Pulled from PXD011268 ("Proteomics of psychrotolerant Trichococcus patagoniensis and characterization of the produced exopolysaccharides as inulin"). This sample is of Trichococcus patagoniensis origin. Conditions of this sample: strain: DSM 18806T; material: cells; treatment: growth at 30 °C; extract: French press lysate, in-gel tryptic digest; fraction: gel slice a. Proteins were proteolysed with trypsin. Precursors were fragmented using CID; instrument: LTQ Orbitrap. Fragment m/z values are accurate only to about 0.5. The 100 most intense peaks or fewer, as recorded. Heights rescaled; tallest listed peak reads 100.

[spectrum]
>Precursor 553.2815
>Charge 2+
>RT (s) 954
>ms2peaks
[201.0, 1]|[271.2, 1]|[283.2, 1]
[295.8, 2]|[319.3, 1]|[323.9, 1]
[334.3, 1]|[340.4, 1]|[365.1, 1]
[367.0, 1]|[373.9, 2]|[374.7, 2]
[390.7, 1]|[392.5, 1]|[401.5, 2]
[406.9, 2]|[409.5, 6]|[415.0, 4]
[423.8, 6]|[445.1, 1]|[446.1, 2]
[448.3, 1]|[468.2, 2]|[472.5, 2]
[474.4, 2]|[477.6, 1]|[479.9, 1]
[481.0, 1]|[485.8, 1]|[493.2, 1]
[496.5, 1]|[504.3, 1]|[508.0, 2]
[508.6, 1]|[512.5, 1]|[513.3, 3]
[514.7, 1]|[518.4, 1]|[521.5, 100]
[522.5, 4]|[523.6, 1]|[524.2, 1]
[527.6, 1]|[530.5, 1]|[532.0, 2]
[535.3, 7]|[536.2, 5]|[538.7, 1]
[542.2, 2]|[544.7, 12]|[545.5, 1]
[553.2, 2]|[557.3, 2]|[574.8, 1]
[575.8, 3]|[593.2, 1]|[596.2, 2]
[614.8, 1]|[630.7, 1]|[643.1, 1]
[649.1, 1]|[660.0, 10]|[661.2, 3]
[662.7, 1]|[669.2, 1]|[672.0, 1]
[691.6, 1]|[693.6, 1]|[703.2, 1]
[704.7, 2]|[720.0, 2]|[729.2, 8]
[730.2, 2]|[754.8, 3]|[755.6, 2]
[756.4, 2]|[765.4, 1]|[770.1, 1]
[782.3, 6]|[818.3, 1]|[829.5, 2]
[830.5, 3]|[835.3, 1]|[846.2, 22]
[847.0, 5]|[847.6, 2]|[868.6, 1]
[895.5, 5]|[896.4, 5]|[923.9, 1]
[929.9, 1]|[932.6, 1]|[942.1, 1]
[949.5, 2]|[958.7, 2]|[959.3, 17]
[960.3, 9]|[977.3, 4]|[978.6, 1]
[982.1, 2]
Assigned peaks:
532.0 → b4
660.0 → b5 +Q
846.2 → b6 +W
959.3 → b7 +I
661.2 → b5 13C
847.0 → b6 13C
960.3 → b7 13C
Best candidate: RNNM(ox)QWIK (confidence 0.90)
Formula: C47H76N16O13S | Calculated monoisotopic mass: 1104.5498 Da | Mass error: -1.3 ppm | Matched intensity: 20% | Bond coverage: 4 of 7 | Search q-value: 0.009 | Measured neutral mass: 1104.548 Da | Order not shown by the fragments: R1-M4